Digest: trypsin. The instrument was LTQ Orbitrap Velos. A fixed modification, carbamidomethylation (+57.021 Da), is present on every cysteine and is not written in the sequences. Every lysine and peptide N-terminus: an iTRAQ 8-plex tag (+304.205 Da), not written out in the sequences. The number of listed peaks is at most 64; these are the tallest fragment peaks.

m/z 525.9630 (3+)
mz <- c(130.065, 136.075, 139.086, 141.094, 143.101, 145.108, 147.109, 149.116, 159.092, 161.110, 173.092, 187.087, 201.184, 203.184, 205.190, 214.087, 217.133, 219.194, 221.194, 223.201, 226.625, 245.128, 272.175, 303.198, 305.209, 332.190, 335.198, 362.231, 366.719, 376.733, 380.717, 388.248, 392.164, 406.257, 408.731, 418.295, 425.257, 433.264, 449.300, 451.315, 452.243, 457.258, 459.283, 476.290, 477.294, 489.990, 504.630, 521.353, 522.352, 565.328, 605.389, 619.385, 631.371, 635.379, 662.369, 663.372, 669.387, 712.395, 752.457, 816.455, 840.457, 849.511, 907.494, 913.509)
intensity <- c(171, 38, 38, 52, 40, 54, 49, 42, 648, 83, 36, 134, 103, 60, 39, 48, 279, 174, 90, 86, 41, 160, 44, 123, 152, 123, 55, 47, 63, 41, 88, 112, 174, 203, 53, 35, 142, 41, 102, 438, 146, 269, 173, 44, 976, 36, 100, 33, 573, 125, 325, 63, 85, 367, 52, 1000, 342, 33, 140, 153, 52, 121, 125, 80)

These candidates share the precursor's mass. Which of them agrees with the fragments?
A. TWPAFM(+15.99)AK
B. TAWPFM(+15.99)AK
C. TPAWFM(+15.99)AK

B, sequence TAWPFM(+15.99)AK. b and y ions matched: 8 for A, 12 for B and 8 for C.

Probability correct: 99%
Fragment matches: imm(W) (159.092); int(PF-CO) (217.133); int(PF) (245.128); y3-CH4SO²⁺ (303.198); intact tag (305.209); y3²⁺ (335.198); y4-CH4SO²⁺ (376.733); int(PFM(+15.99)) (392.164); b1 (406.257); y4²⁺ (408.731); y5-CH4SO²⁺ (425.257); a2 (449.300); y1 (451.315); y5²⁺ (457.258); b2-H2O (459.283); b2 (477.294); prec-CH4SO³⁺ (504.630); y2 (522.352); y3-CH4SO (605.389); a3 (635.379); b3 (663.372); y3 (669.387); y4-CH4SO (752.457); y4 (816.455); y5-CH4SO (849.511); b5 (907.494); y5 (913.509)